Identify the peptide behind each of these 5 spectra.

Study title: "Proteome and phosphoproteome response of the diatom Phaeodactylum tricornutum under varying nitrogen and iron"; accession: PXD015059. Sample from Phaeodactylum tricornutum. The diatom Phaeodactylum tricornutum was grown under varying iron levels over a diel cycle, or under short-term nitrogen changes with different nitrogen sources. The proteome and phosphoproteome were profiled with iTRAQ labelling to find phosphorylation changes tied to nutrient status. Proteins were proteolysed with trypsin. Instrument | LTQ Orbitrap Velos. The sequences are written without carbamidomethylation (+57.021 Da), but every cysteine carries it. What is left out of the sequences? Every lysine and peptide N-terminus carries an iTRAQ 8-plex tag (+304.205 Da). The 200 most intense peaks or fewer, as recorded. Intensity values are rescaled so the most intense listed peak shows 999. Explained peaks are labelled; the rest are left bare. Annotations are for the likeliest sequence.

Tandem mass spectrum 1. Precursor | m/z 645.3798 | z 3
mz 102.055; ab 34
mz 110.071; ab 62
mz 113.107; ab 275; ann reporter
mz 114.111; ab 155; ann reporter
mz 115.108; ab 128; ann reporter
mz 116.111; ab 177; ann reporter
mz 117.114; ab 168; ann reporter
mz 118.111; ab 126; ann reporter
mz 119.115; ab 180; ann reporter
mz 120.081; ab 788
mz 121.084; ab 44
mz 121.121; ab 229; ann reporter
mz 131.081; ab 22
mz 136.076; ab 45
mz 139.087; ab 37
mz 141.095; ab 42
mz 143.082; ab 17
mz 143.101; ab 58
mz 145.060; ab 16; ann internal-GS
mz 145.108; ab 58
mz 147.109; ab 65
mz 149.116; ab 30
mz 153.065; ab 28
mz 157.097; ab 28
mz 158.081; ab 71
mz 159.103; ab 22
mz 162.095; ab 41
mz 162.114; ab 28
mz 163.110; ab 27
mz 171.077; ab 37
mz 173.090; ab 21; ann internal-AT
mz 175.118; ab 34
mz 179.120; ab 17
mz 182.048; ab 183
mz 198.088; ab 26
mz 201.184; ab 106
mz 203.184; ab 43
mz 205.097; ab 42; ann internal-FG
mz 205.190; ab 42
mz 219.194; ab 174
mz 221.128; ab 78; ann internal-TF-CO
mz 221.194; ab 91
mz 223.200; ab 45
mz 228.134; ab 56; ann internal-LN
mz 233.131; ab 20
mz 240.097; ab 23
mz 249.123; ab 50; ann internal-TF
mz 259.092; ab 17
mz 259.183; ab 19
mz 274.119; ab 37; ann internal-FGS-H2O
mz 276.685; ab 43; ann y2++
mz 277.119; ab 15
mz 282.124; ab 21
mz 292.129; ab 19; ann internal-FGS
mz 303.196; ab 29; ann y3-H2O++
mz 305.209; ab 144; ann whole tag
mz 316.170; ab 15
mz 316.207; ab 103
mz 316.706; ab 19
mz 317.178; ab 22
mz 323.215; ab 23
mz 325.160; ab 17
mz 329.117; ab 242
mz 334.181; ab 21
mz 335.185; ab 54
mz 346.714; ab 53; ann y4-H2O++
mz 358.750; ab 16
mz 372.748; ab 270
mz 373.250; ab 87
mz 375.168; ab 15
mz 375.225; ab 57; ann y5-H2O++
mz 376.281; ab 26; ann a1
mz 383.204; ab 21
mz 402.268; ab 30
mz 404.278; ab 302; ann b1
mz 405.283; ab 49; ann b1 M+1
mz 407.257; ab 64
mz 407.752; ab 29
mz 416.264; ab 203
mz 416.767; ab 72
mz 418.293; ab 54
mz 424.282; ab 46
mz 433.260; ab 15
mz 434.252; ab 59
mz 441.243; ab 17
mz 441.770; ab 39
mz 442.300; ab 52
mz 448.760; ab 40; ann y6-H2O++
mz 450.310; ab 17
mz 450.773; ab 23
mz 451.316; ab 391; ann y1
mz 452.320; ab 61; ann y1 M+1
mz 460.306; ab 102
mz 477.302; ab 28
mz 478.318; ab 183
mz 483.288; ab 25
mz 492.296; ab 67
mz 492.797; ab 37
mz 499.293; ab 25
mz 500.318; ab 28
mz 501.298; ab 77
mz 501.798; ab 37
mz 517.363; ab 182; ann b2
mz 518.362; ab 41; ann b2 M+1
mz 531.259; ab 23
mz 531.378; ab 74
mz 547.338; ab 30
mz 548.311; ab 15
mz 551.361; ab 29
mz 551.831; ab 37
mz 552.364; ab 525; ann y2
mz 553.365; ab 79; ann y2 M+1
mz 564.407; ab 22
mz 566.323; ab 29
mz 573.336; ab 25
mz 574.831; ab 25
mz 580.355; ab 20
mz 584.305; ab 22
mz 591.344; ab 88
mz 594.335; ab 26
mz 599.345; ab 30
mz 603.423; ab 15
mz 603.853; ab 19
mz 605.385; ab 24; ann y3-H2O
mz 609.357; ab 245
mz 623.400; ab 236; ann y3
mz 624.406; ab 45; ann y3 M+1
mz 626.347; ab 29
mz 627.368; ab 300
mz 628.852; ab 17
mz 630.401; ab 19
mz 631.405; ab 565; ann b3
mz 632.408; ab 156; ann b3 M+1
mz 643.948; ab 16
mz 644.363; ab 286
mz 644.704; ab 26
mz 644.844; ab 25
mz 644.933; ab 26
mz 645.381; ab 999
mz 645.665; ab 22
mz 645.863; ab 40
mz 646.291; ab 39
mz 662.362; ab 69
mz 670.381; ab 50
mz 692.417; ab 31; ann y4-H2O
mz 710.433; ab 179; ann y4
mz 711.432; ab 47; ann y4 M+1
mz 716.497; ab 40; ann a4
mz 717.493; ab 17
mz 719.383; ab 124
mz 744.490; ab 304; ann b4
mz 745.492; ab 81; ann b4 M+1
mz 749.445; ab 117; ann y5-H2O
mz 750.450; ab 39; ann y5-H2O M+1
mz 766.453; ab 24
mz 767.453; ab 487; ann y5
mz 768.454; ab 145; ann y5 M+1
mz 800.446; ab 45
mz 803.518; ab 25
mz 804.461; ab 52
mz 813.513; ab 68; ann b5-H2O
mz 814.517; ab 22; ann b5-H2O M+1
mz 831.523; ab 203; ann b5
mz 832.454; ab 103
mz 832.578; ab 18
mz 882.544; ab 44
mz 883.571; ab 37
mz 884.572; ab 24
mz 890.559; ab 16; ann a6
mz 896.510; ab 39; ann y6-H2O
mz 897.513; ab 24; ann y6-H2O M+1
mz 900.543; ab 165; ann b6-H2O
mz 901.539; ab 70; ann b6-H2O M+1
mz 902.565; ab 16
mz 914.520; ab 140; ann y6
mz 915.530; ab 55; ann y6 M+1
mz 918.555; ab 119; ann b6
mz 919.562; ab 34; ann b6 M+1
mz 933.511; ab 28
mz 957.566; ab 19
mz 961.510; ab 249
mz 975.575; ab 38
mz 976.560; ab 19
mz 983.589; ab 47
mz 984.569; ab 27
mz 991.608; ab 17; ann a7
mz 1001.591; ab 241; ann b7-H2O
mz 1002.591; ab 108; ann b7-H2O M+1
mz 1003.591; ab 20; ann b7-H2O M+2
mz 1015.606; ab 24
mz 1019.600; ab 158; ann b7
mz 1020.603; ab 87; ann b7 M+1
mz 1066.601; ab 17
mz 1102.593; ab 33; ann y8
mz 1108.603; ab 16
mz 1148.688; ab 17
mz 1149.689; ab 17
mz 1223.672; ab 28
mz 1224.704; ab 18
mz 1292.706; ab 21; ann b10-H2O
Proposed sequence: VLNLSSTFGSATK selected as M+1 (prob. 0.99)

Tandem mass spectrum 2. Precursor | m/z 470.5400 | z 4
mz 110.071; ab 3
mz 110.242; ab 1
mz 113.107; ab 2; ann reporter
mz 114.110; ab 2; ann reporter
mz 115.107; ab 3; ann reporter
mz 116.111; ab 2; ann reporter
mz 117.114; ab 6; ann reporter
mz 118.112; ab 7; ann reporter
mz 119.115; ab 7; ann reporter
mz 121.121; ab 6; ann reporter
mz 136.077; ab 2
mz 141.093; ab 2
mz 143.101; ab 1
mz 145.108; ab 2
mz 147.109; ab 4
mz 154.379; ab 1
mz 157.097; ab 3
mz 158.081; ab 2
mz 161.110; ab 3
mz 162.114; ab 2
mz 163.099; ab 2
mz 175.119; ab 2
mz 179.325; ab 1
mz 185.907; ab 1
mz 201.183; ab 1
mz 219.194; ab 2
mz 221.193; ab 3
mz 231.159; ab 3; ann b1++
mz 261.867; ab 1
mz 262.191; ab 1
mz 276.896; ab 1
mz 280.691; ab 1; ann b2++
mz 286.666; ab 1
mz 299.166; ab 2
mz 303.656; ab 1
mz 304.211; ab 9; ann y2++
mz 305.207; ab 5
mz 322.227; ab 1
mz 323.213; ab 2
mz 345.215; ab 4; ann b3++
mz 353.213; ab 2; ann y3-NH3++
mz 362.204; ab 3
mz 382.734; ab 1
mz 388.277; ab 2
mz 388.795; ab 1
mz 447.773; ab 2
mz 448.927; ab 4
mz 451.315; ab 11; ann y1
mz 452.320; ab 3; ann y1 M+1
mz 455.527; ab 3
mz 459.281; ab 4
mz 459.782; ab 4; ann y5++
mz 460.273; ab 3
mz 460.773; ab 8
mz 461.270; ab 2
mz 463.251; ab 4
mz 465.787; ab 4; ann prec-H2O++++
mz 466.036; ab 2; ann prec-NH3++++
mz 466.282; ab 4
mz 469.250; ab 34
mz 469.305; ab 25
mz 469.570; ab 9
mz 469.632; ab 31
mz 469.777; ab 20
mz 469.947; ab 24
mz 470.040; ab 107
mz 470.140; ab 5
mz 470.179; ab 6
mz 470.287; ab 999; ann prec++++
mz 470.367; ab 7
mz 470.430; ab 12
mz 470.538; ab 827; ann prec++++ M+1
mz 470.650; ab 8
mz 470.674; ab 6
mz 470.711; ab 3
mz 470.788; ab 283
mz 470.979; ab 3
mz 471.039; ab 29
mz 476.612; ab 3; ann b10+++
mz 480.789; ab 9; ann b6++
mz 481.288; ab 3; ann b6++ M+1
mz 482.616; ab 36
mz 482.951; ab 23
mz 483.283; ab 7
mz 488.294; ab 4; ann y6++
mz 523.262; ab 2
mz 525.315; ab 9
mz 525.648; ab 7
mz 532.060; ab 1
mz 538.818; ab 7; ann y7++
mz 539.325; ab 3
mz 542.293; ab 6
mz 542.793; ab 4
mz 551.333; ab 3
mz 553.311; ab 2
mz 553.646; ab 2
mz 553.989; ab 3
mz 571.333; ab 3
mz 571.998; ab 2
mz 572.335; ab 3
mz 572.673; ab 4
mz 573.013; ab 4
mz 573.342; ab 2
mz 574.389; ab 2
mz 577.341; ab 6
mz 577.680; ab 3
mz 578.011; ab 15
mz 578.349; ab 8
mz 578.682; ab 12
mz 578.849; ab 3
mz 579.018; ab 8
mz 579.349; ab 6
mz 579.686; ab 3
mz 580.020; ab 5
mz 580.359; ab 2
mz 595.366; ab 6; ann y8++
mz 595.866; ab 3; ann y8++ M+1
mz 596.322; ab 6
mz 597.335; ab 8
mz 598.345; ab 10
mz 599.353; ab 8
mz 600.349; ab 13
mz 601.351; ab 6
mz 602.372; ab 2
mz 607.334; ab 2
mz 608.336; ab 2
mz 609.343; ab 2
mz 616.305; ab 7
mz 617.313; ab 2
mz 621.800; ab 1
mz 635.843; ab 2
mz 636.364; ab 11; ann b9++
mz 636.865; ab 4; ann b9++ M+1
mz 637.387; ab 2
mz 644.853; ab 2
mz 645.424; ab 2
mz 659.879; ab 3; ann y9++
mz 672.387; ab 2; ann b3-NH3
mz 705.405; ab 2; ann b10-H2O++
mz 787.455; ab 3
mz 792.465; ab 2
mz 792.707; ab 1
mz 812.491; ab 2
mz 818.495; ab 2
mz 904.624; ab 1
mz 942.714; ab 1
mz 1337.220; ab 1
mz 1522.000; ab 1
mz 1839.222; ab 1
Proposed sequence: RVEITGPVDRK selected as M+1 (prob. 0.99)

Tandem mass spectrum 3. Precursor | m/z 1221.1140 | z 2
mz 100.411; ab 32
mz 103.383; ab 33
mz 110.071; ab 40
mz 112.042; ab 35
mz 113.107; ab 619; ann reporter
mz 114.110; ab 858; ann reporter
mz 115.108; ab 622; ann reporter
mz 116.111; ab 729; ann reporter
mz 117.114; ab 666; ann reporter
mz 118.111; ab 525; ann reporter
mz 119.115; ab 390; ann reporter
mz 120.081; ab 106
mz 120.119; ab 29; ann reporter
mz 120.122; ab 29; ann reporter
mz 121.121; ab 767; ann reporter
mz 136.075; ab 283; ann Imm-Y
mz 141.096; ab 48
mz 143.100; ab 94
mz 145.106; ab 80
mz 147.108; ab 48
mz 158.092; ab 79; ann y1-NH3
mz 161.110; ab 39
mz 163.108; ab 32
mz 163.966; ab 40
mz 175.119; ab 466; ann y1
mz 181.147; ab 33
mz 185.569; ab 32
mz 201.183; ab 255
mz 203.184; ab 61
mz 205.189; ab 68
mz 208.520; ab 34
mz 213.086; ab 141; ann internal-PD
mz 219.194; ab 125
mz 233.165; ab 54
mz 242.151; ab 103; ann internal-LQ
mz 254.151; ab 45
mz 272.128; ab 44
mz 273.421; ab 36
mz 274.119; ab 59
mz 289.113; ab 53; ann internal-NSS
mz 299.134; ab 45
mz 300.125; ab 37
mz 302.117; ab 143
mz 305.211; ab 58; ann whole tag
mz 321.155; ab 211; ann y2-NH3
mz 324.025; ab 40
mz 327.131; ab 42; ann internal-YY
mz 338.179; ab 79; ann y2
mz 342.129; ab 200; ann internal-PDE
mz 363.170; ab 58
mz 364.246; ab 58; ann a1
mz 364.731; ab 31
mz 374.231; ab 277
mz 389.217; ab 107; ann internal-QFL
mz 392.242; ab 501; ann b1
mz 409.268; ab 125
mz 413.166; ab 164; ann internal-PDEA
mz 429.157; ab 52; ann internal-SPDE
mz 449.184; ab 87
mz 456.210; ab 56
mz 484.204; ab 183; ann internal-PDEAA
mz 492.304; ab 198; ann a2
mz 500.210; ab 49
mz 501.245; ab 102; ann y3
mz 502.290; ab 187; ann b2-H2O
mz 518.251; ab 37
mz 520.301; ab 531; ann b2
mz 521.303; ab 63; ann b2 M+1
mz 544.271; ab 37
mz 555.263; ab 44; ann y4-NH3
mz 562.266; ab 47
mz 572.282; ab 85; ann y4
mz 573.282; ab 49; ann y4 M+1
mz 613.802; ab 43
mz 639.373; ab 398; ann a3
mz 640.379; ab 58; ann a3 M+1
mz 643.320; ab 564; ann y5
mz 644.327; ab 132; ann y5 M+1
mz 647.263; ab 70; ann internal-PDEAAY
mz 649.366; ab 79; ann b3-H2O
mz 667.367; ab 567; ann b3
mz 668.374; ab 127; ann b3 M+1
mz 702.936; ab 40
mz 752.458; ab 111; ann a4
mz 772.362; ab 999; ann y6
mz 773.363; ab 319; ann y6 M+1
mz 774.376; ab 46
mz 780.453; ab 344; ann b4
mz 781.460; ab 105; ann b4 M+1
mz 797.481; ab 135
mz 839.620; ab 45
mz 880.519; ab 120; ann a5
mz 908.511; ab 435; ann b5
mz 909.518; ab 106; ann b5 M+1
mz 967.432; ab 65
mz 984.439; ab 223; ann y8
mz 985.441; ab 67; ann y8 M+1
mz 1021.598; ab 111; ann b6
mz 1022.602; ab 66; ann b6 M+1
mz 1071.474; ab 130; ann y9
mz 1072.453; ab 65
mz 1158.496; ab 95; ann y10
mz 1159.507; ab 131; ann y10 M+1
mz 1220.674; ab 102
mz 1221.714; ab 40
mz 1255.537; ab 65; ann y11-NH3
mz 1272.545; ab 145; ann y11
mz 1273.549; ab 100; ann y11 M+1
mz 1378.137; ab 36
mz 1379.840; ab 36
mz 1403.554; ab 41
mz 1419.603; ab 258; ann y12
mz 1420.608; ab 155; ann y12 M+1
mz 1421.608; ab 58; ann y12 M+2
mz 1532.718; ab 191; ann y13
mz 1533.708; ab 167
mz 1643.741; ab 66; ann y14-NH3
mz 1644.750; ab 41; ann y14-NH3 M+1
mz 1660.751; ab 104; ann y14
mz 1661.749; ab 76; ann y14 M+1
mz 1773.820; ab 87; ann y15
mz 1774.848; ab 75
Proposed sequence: SQFLQLFNSSPDEAAYYR selected as M+1 (prob. 0.99)

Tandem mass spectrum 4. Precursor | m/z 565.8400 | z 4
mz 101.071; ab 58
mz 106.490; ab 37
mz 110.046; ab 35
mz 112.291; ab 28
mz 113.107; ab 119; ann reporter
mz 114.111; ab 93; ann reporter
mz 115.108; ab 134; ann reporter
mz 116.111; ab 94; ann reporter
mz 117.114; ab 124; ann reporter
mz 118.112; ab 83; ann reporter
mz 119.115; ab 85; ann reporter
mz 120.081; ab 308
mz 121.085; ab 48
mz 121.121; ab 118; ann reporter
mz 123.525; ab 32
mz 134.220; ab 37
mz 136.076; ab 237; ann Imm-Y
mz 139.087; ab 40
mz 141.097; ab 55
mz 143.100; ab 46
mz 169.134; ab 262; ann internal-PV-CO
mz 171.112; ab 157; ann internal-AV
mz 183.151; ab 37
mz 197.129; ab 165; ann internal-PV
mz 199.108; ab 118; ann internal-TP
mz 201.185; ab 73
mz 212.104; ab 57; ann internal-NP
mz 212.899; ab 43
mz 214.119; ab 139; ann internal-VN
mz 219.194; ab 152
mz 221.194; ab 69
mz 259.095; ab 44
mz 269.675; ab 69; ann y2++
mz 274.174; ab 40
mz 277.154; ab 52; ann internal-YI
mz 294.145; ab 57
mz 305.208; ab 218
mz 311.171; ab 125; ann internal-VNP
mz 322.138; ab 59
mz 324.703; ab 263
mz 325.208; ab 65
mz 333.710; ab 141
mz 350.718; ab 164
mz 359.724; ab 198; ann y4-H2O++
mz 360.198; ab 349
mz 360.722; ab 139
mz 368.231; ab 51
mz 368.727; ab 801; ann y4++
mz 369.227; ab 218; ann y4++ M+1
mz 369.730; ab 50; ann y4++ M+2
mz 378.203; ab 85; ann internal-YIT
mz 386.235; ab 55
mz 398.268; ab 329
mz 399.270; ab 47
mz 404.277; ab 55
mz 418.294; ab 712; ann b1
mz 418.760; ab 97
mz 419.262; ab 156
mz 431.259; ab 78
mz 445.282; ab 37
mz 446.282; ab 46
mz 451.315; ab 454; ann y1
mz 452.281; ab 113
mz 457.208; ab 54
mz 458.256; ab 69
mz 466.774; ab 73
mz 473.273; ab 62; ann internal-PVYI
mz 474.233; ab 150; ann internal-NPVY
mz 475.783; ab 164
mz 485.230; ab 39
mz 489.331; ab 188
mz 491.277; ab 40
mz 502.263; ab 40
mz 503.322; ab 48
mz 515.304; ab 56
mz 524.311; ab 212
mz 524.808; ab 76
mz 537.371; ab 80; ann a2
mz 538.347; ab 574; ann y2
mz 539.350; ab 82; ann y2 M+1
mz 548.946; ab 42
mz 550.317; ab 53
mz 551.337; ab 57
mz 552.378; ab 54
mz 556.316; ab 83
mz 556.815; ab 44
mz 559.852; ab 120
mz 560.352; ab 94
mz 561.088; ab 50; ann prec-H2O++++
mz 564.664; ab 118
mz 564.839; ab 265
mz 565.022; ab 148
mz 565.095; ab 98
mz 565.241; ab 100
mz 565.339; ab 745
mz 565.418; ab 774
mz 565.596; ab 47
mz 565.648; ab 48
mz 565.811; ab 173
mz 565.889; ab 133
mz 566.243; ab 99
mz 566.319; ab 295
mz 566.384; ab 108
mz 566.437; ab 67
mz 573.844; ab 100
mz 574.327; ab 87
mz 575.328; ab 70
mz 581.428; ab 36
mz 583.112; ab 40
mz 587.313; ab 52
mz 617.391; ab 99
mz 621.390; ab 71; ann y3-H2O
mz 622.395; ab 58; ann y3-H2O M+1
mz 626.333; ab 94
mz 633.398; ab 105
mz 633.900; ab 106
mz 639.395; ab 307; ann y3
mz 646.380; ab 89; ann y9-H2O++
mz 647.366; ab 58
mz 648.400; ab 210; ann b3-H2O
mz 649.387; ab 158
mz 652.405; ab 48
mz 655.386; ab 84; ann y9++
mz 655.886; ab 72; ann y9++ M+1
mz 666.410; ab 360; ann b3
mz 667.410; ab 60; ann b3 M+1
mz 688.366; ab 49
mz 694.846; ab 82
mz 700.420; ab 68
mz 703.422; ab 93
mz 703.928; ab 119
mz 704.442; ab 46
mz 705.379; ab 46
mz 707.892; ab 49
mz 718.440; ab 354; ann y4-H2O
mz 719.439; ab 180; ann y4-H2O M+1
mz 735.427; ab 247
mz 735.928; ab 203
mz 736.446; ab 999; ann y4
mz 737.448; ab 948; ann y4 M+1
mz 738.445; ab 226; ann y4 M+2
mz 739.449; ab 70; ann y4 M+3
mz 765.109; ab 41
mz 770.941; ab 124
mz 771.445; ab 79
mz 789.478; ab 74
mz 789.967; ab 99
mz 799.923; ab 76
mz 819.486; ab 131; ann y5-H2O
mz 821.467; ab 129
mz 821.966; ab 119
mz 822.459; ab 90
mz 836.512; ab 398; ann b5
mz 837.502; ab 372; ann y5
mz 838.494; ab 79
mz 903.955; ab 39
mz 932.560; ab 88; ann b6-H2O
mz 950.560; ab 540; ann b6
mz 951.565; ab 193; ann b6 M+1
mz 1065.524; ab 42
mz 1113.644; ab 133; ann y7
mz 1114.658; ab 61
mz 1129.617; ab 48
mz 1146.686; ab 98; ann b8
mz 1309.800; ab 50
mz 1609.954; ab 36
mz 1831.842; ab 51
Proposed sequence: LFTAVNPVYITPTSK selected as M+1 (prob. 0.99)

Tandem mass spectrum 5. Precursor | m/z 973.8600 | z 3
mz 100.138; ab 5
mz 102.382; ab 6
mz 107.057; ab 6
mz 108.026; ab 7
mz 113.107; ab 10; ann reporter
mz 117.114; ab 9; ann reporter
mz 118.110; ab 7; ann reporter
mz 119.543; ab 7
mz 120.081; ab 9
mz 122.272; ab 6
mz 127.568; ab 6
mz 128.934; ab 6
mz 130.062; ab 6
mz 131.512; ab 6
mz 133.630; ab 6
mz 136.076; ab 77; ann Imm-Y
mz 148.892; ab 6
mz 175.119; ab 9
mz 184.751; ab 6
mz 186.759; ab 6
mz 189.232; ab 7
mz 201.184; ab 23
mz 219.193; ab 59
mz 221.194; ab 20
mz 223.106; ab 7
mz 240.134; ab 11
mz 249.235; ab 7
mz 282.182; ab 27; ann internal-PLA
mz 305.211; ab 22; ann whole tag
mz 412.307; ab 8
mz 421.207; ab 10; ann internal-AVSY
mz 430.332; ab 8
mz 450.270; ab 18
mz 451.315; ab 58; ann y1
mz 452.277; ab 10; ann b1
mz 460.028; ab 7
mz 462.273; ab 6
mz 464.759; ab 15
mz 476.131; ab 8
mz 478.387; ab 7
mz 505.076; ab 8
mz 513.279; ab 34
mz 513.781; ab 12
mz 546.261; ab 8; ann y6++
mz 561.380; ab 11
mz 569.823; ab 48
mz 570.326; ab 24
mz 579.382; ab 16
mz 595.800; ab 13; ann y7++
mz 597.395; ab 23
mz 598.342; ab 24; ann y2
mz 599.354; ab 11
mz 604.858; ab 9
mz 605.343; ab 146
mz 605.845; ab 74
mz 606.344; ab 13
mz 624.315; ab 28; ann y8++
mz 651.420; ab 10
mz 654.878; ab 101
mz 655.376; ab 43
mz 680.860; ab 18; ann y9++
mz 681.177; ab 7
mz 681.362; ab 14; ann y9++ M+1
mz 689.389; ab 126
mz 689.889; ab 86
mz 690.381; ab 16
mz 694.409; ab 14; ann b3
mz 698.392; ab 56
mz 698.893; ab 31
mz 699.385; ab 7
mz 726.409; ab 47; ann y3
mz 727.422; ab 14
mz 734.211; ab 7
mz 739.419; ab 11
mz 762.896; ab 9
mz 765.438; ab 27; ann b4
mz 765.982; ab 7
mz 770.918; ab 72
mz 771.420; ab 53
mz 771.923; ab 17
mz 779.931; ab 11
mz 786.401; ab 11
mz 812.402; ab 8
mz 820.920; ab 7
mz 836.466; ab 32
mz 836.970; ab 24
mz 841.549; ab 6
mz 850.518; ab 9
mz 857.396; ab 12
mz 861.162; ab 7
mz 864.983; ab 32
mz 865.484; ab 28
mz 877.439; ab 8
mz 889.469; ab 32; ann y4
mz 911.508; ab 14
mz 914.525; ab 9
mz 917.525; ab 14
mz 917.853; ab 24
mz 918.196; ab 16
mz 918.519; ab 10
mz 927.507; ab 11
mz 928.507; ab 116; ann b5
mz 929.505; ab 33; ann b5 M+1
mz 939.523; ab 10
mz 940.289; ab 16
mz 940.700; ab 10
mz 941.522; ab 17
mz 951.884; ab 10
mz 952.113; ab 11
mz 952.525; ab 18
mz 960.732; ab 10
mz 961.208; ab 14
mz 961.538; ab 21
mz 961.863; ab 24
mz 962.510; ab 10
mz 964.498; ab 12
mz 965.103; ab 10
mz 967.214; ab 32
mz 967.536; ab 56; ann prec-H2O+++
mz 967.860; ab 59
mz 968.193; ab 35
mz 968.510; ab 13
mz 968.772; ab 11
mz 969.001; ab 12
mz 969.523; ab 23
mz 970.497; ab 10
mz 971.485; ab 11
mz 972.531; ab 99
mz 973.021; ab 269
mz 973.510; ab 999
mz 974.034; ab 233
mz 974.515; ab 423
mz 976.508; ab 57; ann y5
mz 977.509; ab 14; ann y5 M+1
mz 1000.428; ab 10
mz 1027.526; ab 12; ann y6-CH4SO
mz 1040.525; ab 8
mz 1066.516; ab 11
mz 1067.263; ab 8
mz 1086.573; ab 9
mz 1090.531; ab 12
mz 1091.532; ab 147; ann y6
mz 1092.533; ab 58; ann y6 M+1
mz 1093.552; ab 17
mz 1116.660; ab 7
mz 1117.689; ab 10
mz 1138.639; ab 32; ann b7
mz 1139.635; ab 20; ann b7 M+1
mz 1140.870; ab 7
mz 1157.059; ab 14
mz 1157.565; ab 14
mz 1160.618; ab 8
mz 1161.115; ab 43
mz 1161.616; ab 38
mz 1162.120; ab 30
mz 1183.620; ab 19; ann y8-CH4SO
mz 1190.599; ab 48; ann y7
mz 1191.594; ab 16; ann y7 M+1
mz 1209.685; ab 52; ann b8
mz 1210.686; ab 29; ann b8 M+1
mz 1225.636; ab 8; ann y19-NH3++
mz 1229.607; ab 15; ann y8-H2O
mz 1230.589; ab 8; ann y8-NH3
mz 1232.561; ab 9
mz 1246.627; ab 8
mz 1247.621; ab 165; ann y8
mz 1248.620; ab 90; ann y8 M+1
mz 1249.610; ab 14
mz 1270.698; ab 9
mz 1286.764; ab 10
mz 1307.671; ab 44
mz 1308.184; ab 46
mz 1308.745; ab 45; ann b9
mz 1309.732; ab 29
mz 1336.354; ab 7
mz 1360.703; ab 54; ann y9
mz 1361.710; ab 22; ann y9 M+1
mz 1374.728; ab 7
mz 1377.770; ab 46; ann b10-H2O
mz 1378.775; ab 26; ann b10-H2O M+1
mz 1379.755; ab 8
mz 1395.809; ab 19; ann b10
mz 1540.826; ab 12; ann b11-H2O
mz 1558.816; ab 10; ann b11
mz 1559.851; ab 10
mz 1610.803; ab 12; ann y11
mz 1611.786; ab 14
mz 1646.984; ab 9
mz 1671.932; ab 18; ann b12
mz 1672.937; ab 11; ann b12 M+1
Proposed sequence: FIEAYPLAVSYLGVDSYQM(+15.99)K selected as M+1 (prob. 0.99)